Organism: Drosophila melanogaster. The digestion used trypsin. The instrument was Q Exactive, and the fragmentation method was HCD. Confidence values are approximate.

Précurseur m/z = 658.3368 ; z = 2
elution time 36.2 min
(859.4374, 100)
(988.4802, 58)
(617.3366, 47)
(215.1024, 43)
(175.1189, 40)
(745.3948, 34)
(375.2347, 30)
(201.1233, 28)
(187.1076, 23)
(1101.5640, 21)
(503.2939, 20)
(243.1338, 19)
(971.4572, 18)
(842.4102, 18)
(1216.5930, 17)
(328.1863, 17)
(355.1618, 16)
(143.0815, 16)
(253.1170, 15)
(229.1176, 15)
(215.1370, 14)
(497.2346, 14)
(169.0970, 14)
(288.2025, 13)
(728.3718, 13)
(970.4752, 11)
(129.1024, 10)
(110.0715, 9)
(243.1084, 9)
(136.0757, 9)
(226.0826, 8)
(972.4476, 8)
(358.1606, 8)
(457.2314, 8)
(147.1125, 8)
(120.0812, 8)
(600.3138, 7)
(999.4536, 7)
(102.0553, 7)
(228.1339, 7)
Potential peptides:
1. VDLENQNQSLR [very high]
Mods: none; Calculated mass: 1314.6528 Da; Mass error: +4.8 ppm; From protein: Lamin-C (LamC, Q03427); Residues: 206-216; Organism: Drosophila melanogaster; Order not shown by the fragments: none
Ions assigned: 175.1189 [y1+], 288.2025 [y2+], 375.2347 [y3+], 503.2939 [y4+], 617.3366 [y5+], 745.3948 [y6+], 859.4374 [y7+], 988.4802 [y8+], 1101.5640 [y9+], 1216.5930 [y10+], 215.1024 [b2+], 328.1863 [b3+], 457.2314 [b4+], 600.3138 [y5-NH3+], 728.3718 [y6-NH3+], 842.4102 [y7-NH3+], 970.4752 [y8-H2O+], 971.4572 [y8-NH3+], 187.1076 [a2+], 201.1233 [SL internal], 215.1370 [LE-CO internal], 229.1176 [DL internal], 243.1084 [NQ internal], 243.1338 [LE internal], 358.1606 [DLE internal], 102.0553 [immonium E]